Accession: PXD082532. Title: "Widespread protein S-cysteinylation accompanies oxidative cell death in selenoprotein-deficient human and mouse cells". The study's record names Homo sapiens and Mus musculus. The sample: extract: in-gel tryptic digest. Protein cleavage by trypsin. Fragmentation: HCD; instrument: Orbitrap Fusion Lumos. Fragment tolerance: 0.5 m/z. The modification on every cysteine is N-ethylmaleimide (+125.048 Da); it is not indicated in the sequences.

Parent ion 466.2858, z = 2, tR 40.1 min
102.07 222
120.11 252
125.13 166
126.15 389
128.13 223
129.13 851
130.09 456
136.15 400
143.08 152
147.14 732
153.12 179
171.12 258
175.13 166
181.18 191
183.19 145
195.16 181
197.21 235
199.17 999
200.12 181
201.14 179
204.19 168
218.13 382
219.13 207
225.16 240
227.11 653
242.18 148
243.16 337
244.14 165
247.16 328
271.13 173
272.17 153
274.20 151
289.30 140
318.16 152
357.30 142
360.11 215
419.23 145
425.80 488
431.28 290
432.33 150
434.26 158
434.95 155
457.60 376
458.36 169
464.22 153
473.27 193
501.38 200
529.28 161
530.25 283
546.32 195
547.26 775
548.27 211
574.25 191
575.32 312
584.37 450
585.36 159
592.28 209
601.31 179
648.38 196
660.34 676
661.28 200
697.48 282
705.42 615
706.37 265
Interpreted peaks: y1-18 129.13, y1 147.14, b5-17 584.37, y2 218.13, precursor-18^2 457.60, b3 431.28, b4 530.25, b1 171.12, y5 501.38, y6 648.38, b5 601.31, b5-17 13C 585.36, a1 143.08
Leading candidate: [Acetyl]-KLM[Oxidation]VALAK - likely, 80%
Observed mass: 930.557 Da